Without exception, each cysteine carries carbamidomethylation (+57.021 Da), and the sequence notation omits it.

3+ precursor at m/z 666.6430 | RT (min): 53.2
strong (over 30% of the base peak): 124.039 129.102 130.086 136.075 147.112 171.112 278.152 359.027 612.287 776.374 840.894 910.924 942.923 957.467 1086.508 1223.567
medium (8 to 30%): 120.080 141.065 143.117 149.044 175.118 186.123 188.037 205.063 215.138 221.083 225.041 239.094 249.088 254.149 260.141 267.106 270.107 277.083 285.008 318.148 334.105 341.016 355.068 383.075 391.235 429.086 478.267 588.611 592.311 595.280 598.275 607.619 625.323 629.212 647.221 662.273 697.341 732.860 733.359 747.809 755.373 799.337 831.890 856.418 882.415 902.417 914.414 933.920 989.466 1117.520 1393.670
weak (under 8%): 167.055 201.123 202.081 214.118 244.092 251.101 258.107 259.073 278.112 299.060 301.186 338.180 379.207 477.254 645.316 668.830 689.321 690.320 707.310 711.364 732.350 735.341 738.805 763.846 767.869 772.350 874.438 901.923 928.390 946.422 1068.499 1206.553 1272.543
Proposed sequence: IGM[+15.9949]ESAGIHETTYNSIMK, probability 99%
Formula: C84H136N22O30S2 | Calculated monoisotopic mass: 1996.9234 Da | Explained intensity: 66% | Bond coverage: 17 of 17 | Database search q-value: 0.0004 | Precursor neutral mass: 1996.907 Da | Specificity: one end was not made by the enzyme
Fragment annotation:
y1-18: 129.10
y1-17: 130.09
imm Y: 136.08
a2: 143.12
y1: 147.11
b2: 171.11
SI internal: 201.12
NS internal: 202.08
GM[+15.9949] internal: 205.06
M[+15.9949]E-28 internal: 249.09
b3-64: 254.15
M[+15.9949]E-18 internal: 259.07
y2-18: 260.14
HE internal: 267.11
M[+15.9949]E internal: 277.08
YN internal: 278.11
y2: 278.15
b3: 318.15
GM[+15.9949]E internal: 334.11
AGIH internal: 379.21
y3: 391.24
y4: 478.27
y5: 592.31
y10^2: 612.29
p-64^3: 645.32
b7: 662.27
y11^2: 668.83
y12^2: 697.34
b8-64: 711.36
y13^2: 732.86
y13^2 iso1: 733.36
y6: 755.37
y14^2: 776.37
y15-18^2: 831.89
y15^2: 840.89
y7: 856.42
y16-64^2: 882.42
y17-64^2: 910.92
y16^2: 914.41
y17-18^2: 933.92
y17^2: 942.92
y8: 957.47
y9-18: 1068.50
y9: 1086.51
y10: 1223.57
y12: 1393.67

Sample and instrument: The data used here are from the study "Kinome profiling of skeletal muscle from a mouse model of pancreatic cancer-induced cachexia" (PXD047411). The sample material stems from Mus musculus. The proteins underwent trypsin digestion. MS/MS on Q Exactive HF, fragmentation by HCD.